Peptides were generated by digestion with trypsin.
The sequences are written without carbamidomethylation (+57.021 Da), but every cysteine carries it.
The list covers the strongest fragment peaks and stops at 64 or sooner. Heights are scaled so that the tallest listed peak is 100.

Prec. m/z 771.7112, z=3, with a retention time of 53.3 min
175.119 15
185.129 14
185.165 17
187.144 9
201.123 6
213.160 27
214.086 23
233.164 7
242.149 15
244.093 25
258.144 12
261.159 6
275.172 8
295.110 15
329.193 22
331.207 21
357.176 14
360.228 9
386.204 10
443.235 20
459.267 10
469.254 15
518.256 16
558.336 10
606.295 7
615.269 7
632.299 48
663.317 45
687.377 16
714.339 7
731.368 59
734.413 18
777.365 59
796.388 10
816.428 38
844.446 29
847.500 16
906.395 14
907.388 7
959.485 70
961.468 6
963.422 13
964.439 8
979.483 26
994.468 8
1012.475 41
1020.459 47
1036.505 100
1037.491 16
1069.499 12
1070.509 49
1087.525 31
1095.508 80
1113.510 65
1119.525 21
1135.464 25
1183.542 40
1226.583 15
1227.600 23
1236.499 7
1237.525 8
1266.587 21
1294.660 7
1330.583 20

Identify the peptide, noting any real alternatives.
LAGLIHELTETDGGENGYNGPR, very high

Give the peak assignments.
y1 (175.119), y3 (329.193), y4 (443.235), y5 (606.295), y6 (663.317), y7 (777.365), y8 (906.395), y9 (963.422), y10 (1020.459), y11 (1135.464), y19++ (1036.505), b2 (185.129), b3 (242.149), b7 (734.413), b8 (847.500), b20-H2O++ (1012.475), int. GGE (244.093)
Likely interfering peptide: FLAHPTESETLQDLVNNEQK (3+), giving b2 (261.159), y2 (275.172), b4 (469.254), y4 (518.256), y5 (632.299), y6 (731.368), y7 (844.446), b10 (1113.510)